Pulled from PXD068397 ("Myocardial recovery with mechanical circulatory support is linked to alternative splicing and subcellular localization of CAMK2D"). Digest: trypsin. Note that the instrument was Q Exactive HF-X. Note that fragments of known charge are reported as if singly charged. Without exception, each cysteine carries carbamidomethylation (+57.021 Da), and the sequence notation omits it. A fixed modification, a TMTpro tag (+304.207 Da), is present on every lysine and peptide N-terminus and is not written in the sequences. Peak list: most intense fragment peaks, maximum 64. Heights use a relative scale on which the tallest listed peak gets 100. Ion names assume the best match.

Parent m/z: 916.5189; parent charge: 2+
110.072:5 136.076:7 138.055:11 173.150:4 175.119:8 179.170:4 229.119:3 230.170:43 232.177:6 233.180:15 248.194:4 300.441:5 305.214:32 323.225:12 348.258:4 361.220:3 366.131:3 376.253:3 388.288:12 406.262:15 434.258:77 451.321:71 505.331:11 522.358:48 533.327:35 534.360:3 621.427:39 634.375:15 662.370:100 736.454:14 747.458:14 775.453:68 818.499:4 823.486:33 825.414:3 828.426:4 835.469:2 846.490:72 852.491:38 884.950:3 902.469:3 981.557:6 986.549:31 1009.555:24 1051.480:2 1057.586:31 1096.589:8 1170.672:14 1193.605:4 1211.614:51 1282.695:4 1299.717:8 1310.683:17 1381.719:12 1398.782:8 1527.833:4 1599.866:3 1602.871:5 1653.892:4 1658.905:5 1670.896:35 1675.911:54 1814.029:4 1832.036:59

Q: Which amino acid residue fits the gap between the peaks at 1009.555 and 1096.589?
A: The peaks are 87.034 apart, matching serine (S) with residue mass 87.032.

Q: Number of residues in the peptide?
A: 11 residues long.

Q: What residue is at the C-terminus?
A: K, that is, lysine.

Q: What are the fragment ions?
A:
m/z 451.32: y1
m/z 522.36: y2
m/z 621.43: y3
m/z 736.45: y4
m/z 823.49: y5
m/z 986.55: y6
m/z 1057.59: y7
m/z 1170.67: y8
m/z 1299.72: y9
m/z 1398.78: y10
m/z 434.26: b1
m/z 533.33: b2
m/z 662.37: b3
m/z 775.45: b4
m/z 846.49: b5
m/z 1009.56: b6
m/z 1096.59: b7
m/z 1211.61: b8
m/z 1310.68: b9
m/z 1381.72: b10
m/z 1282.70: y9-NH3
m/z 1193.61: b8-H2O
m/z 406.26: a1
m/z 505.33: a2
m/z 634.38: a3
m/z 747.46: a4
m/z 818.50: a5
m/z 981.56: a6
m/z 1832.04: precursor
m/z 229.12: internal VE
m/z 366.13: internal YSD
m/z 136.08: immonium Y
m/z 305.21: whole tag

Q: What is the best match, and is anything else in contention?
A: EVEIAYSDVAK (almost certain, 99%)

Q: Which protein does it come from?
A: Chloride intracellular channel protein 4 (CLIC4, Q9Y696), residues 239 to 249.

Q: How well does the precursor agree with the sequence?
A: Theoretical m/z = 916.5185, thus error = +0.4 ppm.